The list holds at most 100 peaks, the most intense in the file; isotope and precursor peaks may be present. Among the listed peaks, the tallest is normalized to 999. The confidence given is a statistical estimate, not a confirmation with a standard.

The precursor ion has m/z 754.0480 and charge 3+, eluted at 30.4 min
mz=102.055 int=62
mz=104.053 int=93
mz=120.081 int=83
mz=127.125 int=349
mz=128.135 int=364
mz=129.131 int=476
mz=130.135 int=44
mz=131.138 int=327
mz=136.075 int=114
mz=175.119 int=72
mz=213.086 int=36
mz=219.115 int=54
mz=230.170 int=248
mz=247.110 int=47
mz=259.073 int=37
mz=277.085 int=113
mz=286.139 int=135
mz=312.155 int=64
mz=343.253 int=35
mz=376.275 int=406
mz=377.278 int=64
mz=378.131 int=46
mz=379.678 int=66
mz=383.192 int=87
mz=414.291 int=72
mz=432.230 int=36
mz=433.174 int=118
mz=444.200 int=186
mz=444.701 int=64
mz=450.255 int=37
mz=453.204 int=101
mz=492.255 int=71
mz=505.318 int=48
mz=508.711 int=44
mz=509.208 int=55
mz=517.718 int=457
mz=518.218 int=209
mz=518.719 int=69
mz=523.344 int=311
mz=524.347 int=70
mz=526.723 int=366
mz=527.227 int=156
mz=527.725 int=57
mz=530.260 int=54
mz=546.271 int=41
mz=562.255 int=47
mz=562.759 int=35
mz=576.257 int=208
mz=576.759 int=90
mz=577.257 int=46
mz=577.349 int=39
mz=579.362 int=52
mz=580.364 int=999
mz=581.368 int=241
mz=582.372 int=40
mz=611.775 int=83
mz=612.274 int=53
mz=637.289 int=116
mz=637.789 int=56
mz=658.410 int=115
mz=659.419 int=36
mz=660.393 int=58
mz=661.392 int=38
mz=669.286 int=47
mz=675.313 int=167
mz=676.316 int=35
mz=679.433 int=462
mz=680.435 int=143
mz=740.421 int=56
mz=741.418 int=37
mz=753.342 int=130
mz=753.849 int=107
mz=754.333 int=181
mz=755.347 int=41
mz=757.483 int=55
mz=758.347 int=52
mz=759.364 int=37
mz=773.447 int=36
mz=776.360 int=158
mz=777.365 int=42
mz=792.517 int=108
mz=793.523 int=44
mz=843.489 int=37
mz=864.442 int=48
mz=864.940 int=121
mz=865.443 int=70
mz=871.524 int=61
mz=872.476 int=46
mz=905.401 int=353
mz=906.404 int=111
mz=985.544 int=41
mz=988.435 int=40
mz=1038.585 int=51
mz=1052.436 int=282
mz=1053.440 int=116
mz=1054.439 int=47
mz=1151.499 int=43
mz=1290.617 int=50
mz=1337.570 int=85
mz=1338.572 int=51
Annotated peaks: 376.275 y1 +K(tmt), 523.344 y2 +F, 580.364 y3 +G, 679.433 y4 +V, 792.517 y5 +L, 1038.585 y7 +DM, 432.230 b2 +(tmt)-SD, 546.271 b3 +N, 675.313 b4 +E, 776.360 b5 +T, 905.401 b6 +E, 1052.436 b7 +M(ox), 1151.499 b8 +V, 1337.570 b10 +AD, 758.347 b5-H2O, 988.435 b7-CH4SO, 219.115 internal M(ox)V-CO, 247.110 internal M(ox)V, 259.073 internal EM(ox)-H2O, 277.085 internal EM(ox), 286.139 internal VAD, 378.131 internal TEM(ox), 433.174 internal M(ox)VAD, 102.055 immonium E, 104.053 immonium M, 120.081 immonium F, 230.170 tag ion, 127.125 reporter ion, 128.135 reporter ion, 129.131 reporter ion, 130.135 reporter ion, 131.138 reporter ion, 377.278 y1 13C, 524.347 y2 13C, 581.368 y3 13C, 582.372 y3 13C2, 676.316 b4 13C, 680.435 y4 13C, 777.365 b5 13C, 793.523 y5 13C, 906.404 b6 13C, 1053.440 b7 13C, 1054.439 b7 13C2, 1338.572 b10 13C
Best match: (tmt)-SDNETEM(ox)VADMLVGFK(tmt) 0.99
Calculated monoisotopic mass: 2259.1169 Da
Cleavages seen: 14 of 15
Protein match: Type II toxin-antitoxin system RatA family toxin (D0Y83_11090, A0A5P6NCL0)
Taxon: Qipengyuania flava
Precursor neutral mass: 2259.122 Da
Residues whose order the peaks leave open: S1-D2

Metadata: Organism: Qipengyuania flava. The sample: strain: 21-3; genome: CP032228; material: cells; genotype: wild type; medium: 2216E marine broth in artificial seawater. The proteins had been digested by trypsin. The spectra come from Q Exactive Plus, and fragmentation was by HCD.